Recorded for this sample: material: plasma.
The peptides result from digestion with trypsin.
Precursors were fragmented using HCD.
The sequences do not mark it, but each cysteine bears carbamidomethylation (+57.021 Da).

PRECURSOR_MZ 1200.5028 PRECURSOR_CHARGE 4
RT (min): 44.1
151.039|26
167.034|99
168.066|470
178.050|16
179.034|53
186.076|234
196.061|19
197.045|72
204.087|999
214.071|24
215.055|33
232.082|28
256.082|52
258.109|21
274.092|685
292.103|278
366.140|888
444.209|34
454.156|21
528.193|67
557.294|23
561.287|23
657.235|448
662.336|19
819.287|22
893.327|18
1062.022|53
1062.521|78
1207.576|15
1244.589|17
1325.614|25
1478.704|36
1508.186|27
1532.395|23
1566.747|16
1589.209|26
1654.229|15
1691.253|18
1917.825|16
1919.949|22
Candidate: no confident match
Measured neutral mass: 4797.982 Da